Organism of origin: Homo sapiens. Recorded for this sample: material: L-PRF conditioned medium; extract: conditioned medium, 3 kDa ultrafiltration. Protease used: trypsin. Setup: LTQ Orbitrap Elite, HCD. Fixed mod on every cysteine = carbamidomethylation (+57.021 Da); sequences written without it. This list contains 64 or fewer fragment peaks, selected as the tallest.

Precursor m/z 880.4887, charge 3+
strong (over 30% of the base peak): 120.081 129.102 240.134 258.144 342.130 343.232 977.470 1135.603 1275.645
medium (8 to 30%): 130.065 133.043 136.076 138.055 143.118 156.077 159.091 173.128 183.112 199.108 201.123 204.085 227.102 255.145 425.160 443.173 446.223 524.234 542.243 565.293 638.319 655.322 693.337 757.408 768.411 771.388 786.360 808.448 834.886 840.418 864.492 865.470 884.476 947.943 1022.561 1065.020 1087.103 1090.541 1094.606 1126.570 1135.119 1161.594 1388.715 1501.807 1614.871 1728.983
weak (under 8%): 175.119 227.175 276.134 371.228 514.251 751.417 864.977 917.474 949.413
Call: LSGLPEDTVLLLLNAIHFQGFWR 0.90
Modified residues: none
From protein: Alpha-2-antiplasmin (SERPINF2, P08697)
Location: 220-242
Taxon: Homo sapiens
Specificity: one end was not made by the enzyme
Residues the ladder does not order: L1-S2, P5-V9, G20-W22
Explained peaks: y1 = 175.119 | y4 = 565.293 | y5 = 693.337 | y6 = 840.418 | y7 = 977.470 | y8 = 1090.541 | y9 = 1161.594 | y10 = 1275.645 | y10 2+ = 638.319 | y11 = 1388.715 | y12 = 1501.807 | y12 2+ = 751.417 | y13 = 1614.871 | y14 2+ = 864.492 | y19 2+ = 1135.119 | b2 = 201.123 | b3 = 258.144 | b4 = 371.228 | b2-H2O = 183.112 | b3-H2O = 240.134 | a2 = 173.128 | a4 = 343.232 | int PE-CO = 199.108 | int PE = 227.102 | int LL = 227.175 | int FQ = 276.134 | int PED = 342.130 | int PEDT = 443.173 | int PEDTV = 542.243 | imm(F) = 120.081 | imm(W) = 159.091